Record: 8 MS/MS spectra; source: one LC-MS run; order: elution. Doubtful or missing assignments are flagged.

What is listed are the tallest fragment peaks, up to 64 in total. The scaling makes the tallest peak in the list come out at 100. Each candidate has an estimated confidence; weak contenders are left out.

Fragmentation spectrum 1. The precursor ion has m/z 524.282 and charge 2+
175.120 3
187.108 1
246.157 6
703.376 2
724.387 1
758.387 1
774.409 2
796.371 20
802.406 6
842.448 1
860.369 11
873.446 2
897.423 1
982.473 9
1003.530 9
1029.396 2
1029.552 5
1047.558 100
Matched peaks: 175.120 (y1); 246.157 (y2); 703.376 (y6); 774.409 (a7); 802.406 (b7); 842.448 (y7-NH3); 873.446 (b8); 1047.558 (parent)
Best match: TSRNITEAR
Certainty: strong, 90%
Calculated monoisotopic mass: 1046.5469 Da
Share of listed intensity explained: 67%
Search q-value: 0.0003
Species: Homo sapiens

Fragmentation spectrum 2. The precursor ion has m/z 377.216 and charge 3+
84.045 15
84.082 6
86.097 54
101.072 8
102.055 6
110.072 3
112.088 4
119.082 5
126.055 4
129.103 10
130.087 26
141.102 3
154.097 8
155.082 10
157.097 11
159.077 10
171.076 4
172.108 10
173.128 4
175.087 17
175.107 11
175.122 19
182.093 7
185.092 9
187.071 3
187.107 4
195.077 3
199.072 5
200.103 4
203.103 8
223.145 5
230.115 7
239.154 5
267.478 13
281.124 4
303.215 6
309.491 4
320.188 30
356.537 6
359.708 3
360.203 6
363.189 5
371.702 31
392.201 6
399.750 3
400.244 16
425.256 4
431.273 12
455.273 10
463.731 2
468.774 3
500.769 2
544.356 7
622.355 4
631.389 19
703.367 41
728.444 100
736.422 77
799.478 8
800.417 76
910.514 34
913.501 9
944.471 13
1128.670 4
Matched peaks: 84.045 (immonium Q-NH3); 84.082 (immonium K-NH3); 86.097 (immonium L/I); 101.072 (immonium Q); 112.088 (immonium R-NH3); 175.107 (a2); 175.122 (y1); 185.092 (b2-H2O); 203.103 (b2); 303.215 (y2); 400.244 (y7^2+); 431.273 (y3); 455.273 (y8-H2O^2+); 544.356 (y4); 631.389 (y5); 728.444 (y6); 799.478 (y7); 910.514 (y8-NH3)
Best match: TTQAPSLQKR
Certainty: very strong, 99%
Calculated monoisotopic mass: 1128.6251 Da
Share of listed intensity explained: 40%
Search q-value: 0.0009
Species: Homo sapiens

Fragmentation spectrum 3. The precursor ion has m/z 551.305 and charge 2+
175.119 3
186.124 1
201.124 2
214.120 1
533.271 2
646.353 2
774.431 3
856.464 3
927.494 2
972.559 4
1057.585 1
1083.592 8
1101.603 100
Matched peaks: 175.119 (y1); 201.124 (a2); 533.271 (y4); 646.353 (y5); 856.464 (y7-NH3); 927.494 (b8); 972.559 (y8); 1101.603 (parent)
Best match: EVARLTQER
Certainty: strong, 90%
Calculated monoisotopic mass: 1100.5938 Da
Share of listed intensity explained: 89%
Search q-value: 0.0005
Species: Homo sapiens

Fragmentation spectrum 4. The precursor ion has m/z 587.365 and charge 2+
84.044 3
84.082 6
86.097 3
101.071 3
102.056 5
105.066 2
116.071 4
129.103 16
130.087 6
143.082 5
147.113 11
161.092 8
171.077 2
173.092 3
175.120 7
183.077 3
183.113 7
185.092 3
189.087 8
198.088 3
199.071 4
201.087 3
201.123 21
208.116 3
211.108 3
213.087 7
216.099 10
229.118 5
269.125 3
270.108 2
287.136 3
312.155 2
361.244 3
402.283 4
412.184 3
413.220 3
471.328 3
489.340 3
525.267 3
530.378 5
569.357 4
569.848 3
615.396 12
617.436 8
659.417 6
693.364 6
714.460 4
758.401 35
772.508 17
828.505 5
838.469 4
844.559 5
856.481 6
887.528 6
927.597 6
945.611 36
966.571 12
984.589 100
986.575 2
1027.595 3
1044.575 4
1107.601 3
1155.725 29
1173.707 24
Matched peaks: 84.044 (immonium E-H2O); 84.082 (immonium K-NH3); 86.097 (immonium L/I); 102.056 (a1); 129.103 (y1-H2O); 130.087 (y1-NH3); 147.113 (y1); 201.123 (a2); 211.108 (b2-H2O); 229.118 (b2); 312.155 (b3-H2O); 361.244 (y3); 471.328 (y4-H2O); 489.340 (y4); 617.436 (y5); 844.559 (y7); 927.597 (y8-H2O); 945.611 (y8)
Best match: EVTNIKKTLK
Certainty: very strong, 99%
Calculated monoisotopic mass: 1172.7129 Da
Share of listed intensity explained: 27%
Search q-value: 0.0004
Species: Homo sapiens
Looks chimeric with: STPDLEVRKK (2+), giving 189.087 (b2); 530.378 (y4); 659.417 (y5); 772.508 (y6); 887.528 (y7); 984.589 (y8)

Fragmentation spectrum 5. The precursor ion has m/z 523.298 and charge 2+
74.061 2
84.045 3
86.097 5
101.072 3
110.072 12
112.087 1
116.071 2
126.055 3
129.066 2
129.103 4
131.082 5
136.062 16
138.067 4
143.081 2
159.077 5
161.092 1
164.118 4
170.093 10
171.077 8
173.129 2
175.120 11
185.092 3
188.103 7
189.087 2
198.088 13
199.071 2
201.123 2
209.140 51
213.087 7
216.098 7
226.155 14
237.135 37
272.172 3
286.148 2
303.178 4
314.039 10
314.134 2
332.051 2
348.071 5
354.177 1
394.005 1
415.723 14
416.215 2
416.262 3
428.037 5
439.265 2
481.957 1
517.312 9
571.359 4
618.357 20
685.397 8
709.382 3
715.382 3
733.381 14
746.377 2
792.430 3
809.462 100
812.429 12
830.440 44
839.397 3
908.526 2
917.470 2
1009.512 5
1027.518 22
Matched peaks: 84.045 (immonium Q-NH3); 86.097 (immonium L/I); 101.072 (immonium Q); 110.072 (immonium H); 112.087 (immonium R-NH3); 175.120 (y1); 209.140 (a2); 237.135 (b2); 354.177 (int. PAGQ); 439.265 (y4-NH3); 792.430 (y8-NH3); 809.462 (y8); 908.526 (y9)
Best match: HVPAGQPLAR
Certainty: moderate, 70%

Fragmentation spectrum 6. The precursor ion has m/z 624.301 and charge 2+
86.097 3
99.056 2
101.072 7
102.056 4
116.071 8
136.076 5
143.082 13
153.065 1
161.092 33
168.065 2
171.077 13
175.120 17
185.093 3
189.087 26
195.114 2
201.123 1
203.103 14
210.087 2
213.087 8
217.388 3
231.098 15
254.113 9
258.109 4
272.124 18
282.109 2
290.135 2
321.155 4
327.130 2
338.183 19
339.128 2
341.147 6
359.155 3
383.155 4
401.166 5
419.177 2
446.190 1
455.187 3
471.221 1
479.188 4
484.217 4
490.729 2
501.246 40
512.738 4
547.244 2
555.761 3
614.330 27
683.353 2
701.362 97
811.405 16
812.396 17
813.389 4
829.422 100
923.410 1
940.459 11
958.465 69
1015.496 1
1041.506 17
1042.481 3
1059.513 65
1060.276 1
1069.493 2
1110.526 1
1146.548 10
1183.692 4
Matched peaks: 86.097 (immonium L/I); 101.072 (immonium Q); 102.056 (immonium E); 136.076 (immonium Y); 161.092 (a2); 171.077 (b2-H2O); 175.120 (y1); 189.087 (b2); 201.123 (int. SL); 203.103 (int. TE-CO); 213.087 (int. TE-H2O); 231.098 (int. TE); 258.109 (int. EQ); 272.124 (b3-H2O); 290.135 (b3); 321.155 (y2-NH3); 338.183 (y2); 341.147 (int. TEQ-H2O); 359.155 (int. TEQ); 401.166 (b4-H2O); 419.177 (b4); 446.190 (int. STEQ); 471.221 (y7-NH3^2+); 484.217 (y3-NH3); 501.246 (y3); 614.330 (y4); 683.353 (y5-H2O); 701.362 (y5); 811.405 (y6-H2O); 812.396 (y6-NH3); 829.422 (y6); 940.459 (y7-H2O); 958.465 (y7); 1041.506 (y8-H2O); 1042.481 (y8-NH3); 1059.513 (y8); 1146.548 (y9)
Best match: TSTEQSLYYR
Certainty: very strong, 99%
Calculated monoisotopic mass: 1246.5830 Da
Share of listed intensity explained: 89%
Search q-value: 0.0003
Species: Homo sapiens

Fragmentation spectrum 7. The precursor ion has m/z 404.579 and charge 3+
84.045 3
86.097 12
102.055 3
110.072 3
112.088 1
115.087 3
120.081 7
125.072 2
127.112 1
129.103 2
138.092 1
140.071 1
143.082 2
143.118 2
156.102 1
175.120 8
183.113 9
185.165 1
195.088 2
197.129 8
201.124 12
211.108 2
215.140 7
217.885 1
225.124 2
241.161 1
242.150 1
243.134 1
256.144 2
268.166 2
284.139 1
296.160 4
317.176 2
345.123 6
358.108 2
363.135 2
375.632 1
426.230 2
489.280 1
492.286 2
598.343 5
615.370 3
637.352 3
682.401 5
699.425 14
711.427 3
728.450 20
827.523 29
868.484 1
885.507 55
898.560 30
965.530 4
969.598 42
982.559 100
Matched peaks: 84.045 (immonium E-H2O); 86.097 (immonium L/I); 102.055 (a1); 112.088 (immonium R-NH3); 175.120 (y1); 215.140 (a2); 225.124 (b2-H2O); 242.150 (int. AAV); 243.134 (b2); 296.160 (b3-H2O); 598.343 (y5-NH3); 615.370 (y5); 711.427 (y6-NH3); 728.450 (y6); 827.523 (y7); 898.560 (y8); 969.598 (y9)
Best match: ELAAVINGRIR
Certainty: very strong, 99%
Calculated monoisotopic mass: 1210.7146 Da
Share of listed intensity explained: 39%
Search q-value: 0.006
Species: Homo sapiens

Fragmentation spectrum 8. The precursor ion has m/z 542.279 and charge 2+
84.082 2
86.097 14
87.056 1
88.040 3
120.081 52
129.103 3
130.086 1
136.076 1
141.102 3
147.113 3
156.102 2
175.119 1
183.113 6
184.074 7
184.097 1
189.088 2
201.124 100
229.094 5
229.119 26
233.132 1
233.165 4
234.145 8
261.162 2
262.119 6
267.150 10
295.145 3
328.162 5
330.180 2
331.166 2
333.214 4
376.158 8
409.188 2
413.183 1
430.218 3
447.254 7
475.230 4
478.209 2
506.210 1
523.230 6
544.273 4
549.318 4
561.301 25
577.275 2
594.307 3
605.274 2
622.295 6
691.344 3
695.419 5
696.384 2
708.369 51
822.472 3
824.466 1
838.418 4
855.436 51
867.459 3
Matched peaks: 84.082 (immonium K-NH3); 86.097 (immonium L/I); 87.056 (immonium N); 88.040 (a1); 120.081 (immonium F); 129.103 (y1-H2O); 130.086 (y1-NH3); 147.113 (y1); 201.124 (a2); 229.094 (int. NN); 229.119 (b2); 233.165 (int. LF-CO); 234.145 (y2); 261.162 (int. LF); 262.119 (int. FN); 267.150 (int. FF-CO); 295.145 (int. FF); 328.162 (int. NNV); 333.214 (y3); 409.188 (int. FFN); 447.254 (y4); 475.230 (int. FNNV); 523.230 (int. FFNN); 544.273 (y5-NH3); 561.301 (y5); 691.344 (y6-NH3); 708.369 (y6); 838.418 (y7-NH3); 855.436 (y7)
Best match: DLFFNNVSK
Certainty: very strong, 99%
Calculated monoisotopic mass: 1082.5397 Da
Share of listed intensity explained: 85%
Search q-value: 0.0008
Species: Homo sapiens

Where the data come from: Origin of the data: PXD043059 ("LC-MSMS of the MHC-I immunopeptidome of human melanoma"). The analysed material came from Homo sapiens. The study maps the MHC class I immunopeptidome of human melanoma to identify tumor antigens for immunotherapy. HLA class I-bound peptides were immunopurified and sequenced by LC-MS/MS, and the peptides were identified against sample-specific databases built from RNA-sequencing. The deposited runs come from several melanoma samples (cell lines or tumor tissues), each injected once or twice, with no treatment groups. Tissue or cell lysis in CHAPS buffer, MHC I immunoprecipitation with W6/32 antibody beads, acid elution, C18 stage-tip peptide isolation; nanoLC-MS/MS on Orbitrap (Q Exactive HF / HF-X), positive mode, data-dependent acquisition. The sample: extract: MHC class I immunoprecipitated peptides. These peptides were analyzed without prior protease digestion.